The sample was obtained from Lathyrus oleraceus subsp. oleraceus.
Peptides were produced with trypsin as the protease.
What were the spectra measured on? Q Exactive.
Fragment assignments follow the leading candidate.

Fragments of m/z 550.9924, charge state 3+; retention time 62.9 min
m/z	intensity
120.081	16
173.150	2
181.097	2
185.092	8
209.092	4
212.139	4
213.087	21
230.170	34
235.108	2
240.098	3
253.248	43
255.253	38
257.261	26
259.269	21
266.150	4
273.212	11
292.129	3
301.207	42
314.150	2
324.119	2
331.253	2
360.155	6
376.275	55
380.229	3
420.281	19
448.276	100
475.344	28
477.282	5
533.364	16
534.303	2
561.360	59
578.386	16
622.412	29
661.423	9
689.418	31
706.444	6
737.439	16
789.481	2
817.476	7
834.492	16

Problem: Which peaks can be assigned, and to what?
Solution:
376.275 y1
475.344 y2
622.412 y3
737.439 y4
834.492 y5
301.207 b1
448.276 b2
561.360 b3
689.418 b4
817.476 b5
273.212 a1
420.281 a2
533.364 a3
661.423 a4
789.481 a5
185.092 int(PD-CO)
213.087 int(PD)
360.155 int(PDF)
120.081 immonium F
230.170 tag ion

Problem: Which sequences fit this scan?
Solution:
#1 [+229.1629]-AFLQQPDFVK[+229.1629]	99%

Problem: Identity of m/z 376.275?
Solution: The identity of the m/z 376.275 peak is y1: the last residue (K), charge 1+.